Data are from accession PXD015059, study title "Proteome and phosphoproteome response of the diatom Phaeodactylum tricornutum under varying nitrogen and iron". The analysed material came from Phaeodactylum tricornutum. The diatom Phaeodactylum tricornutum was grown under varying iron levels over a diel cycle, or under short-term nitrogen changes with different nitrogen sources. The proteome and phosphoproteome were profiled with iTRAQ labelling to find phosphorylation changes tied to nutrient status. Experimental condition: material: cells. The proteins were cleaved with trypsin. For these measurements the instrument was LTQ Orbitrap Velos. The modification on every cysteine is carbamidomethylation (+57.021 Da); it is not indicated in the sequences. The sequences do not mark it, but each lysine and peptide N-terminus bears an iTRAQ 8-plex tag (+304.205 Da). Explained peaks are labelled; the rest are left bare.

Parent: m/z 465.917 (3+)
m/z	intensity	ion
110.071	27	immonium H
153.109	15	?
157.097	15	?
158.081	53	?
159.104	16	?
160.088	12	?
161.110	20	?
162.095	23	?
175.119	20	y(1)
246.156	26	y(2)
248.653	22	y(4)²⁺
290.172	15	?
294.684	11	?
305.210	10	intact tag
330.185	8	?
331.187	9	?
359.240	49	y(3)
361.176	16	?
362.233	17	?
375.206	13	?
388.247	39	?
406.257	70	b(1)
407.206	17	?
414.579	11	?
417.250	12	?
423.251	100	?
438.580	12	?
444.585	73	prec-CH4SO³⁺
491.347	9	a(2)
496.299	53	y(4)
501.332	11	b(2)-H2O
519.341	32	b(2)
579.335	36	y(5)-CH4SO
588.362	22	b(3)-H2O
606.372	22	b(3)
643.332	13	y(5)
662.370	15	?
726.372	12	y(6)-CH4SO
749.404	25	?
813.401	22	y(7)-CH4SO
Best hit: TISM(+15.99)M(+15.99)HLAR
Chance of being right: 0.99
Elemental formula: C51[13C]7H102N17[15N]O17S2
Calculated monoisotopic mass: 1394.7317 Da
Explained intensity: 53%
Bonds covered: 8 of 8
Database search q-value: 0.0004
Protein's organism: Phaeodactylum tricornutum
Measured neutral mass: 1394.729 Da
Residues the ladder does not order: none